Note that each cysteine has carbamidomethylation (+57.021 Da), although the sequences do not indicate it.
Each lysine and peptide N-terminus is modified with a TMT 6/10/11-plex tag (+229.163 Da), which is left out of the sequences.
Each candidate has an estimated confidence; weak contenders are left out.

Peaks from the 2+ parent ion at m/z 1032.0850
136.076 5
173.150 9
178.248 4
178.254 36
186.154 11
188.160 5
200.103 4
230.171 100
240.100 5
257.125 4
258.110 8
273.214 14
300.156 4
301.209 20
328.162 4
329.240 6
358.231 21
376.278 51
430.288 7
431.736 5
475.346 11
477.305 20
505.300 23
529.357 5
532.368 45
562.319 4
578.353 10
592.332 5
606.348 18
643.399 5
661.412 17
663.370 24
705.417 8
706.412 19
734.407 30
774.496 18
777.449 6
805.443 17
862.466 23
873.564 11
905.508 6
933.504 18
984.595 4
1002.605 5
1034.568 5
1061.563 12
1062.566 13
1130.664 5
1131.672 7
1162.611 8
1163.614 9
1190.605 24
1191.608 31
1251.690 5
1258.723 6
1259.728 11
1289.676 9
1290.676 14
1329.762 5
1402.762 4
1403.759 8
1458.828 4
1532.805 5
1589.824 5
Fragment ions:
376.28: y1
475.35: y2
532.37: y3
661.41: y4
774.50: y5
873.56: y6
1002.61: y7
1130.66: y8
1258.72: y10
1329.76: y11
301.21: b1
358.23: b2
505.30: b3
606.35: b4
663.37: b5
734.41: b6
805.44: b7
862.47: b8
933.50: b9
1061.56: b10
1190.61: b11
1289.68: b12
1402.76: b13
643.40: y4-H2O
984.60: y7-H2O
273.21: a1
477.31: a3
578.35: a4
706.41: a6
777.45: a7
905.51: a9
1162.61: a11
200.10: internal AQ
240.10: internal QE-H2O
257.13: internal GAQ
258.11: internal QE
300.16: internal LEG
328.16: internal AGAQ
230.17: whole tag
1062.57: b10 iso1
1131.67: y8 iso1
1163.61: a11 iso1
1191.61: b11 iso1
1290.68: b12 iso1
Call: AGFTGAAGAQEVLEGVK 0.99
PTMs: only the fixed ones
Precursor error: +4.4 ppm
Share of listed intensity explained: 82%
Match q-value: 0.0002
Source protein: Hydrogenase (NiFe) small subunit HydA (Dhaf_3271, B8G2D9)
Location: 171-187
Order not shown by the fragments: none

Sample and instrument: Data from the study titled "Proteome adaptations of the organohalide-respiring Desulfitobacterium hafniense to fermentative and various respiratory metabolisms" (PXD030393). Organism: Desulfitobacterium hafniense DCB-2. Experimental condition: strain: DCB-2; material: cells; extract: OFF-Gel peptide fraction; fraction: 02. The proteins were cleaved with trypsin. MS instrument: Orbitrap Fusion Lumos | fragmentation: HCD.